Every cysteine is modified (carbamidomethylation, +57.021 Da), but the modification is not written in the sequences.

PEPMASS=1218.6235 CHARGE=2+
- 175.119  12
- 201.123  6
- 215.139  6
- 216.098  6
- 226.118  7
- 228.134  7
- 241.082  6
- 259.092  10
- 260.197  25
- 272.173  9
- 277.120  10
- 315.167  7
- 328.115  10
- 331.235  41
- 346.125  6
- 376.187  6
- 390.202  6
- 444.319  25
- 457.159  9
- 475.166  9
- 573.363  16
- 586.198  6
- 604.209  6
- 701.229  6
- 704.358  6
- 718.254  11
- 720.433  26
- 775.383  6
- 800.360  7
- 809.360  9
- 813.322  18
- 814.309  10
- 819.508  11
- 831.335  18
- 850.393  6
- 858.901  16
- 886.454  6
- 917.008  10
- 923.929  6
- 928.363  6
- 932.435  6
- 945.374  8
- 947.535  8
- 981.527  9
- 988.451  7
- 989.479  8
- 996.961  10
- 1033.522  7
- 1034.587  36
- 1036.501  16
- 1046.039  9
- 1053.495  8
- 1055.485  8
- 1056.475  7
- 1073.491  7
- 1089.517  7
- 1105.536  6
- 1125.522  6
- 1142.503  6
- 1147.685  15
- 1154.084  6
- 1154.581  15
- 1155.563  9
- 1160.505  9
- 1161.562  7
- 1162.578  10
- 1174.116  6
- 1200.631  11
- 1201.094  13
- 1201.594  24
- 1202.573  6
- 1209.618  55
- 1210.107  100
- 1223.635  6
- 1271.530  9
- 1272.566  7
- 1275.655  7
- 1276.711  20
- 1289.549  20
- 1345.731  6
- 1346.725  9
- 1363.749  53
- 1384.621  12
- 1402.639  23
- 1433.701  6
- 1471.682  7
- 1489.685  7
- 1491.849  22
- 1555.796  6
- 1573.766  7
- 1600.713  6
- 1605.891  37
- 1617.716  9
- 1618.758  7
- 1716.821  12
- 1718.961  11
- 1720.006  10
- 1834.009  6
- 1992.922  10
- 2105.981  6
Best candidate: ESEEENLNKSEISQVFEIALK (prob. 0.90)
Chemical formula: C105H170N26O40
Calculated monoisotopic mass: 2435.2068 Da
Bonds covered: 18 of 20
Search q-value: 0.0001
Residues whose order the peaks leave open: S2-E3, L20-K21
Fragment ions:
m/z 201.12: int IS
m/z 216.10: int SQ
m/z 228.13: int NL
m/z 241.08: int EE-H2O
m/z 259.09: int EE
m/z 260.20: y2
m/z 277.12: int FE
m/z 315.17: int SQV
m/z 328.12: b3-H2O
m/z 331.24: y3
m/z 346.13: b3
m/z 376.19: int VFE
m/z 390.20: int FEI
m/z 444.32: y4
m/z 457.16: b4-H2O
m/z 475.17: b4
m/z 573.36: y5
m/z 586.20: b5-H2O
m/z 604.21: b5
m/z 701.23: b6-NH3
m/z 718.25: b6
m/z 720.43: y6
m/z 800.36: b14-H2O 2+
m/z 809.36: b14 2+
m/z 813.32: b7-H2O
m/z 814.31: b7-NH3
m/z 819.51: y7
m/z 831.34: b7
m/z 850.39: b15-NH3 2+
m/z 858.90: b15 2+
m/z 917.01: y16 2+
m/z 923.93: b16-NH3 2+
m/z 928.36: b8-NH3
m/z 932.44: b16 2+
m/z 945.37: b8
m/z 981.53: y17 2+
m/z 988.45: b17-NH3 2+
m/z 996.96: b17 2+
m/z 1034.59: y9
m/z 1046.04: y18 2+
m/z 1053.50: b18 2+
m/z 1073.49: b9
m/z 1142.50: b10-H2O
m/z 1147.69: y10
m/z 1154.08: y20 2+
m/z 1154.58: y20 2+ M+1
m/z 1160.51: b10
m/z 1209.62: prec-H2O 2+
m/z 1210.11: prec-NH3 2+
m/z 1271.53: b11-H2O
m/z 1276.71: y11
m/z 1289.55: b11
m/z 1345.73: y12-H2O
m/z 1346.73: y12-NH3
m/z 1363.75: y12
m/z 1384.62: b12-H2O
m/z 1402.64: b12
m/z 1471.68: b13-H2O
m/z 1489.69: b13
m/z 1491.85: y13
m/z 1600.71: b14-NH3
m/z 1605.89: y14
m/z 1617.72: b14
m/z 1716.82: b15
m/z 1718.96: y15
m/z 1992.92: b17
m/z 2105.98: b18

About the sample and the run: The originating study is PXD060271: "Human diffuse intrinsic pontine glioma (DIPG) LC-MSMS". In terms of species, the sample is from Homo sapiens. Proteolytic enzyme: trypsin. Note that the data were acquired on Q Exactive HF with HCD fragmentation.